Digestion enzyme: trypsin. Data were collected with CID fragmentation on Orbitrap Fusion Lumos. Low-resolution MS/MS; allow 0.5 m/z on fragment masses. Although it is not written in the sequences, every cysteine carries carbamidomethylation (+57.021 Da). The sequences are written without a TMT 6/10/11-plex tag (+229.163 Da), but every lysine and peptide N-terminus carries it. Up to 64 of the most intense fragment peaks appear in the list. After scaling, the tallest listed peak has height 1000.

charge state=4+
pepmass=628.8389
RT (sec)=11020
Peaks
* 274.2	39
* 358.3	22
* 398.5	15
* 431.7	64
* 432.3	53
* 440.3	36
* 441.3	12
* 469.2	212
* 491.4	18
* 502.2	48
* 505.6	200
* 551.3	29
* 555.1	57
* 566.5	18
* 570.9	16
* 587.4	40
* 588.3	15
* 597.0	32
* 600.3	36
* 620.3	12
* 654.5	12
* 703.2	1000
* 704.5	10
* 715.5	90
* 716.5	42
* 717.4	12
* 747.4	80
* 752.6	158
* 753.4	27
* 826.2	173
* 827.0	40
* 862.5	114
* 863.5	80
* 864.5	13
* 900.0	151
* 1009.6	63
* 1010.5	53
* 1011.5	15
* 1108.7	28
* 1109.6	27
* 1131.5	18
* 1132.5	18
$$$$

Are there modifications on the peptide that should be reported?
Nope.

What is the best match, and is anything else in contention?
#1 PLFQFFVPDALNDRHPDVR, secure

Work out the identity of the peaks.
y2 274.2
y10(2+) 597.0
y12(2+) 703.2
y13(2+) 752.6
y14(2+) 826.2
y14(3+) 551.3
b2 440.3
b3 587.4
b4 715.5
b4(2+) 358.3
b5 862.5
b6 1009.6
b6(2+) 505.6
b7 1108.7
b17(3+) 747.4
y12(3+) or y4-NH3 469.2
b2 isotope 441.3
b3 isotope 588.3
b4 isotope 716.5
b5 isotope 863.5

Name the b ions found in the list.
b2, b3, b4, b5, b6, b7 and b17.

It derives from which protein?
Stalled ribosome sensor GCN1 (GCN1, Q92616), residues 1255 to 1273.

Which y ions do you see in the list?
y2, y10, y12, y13 and y14.

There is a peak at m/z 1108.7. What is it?
m/z 1108.7 is due to b7, that is, the first 7 residues (PLFQFFV), charge 1+.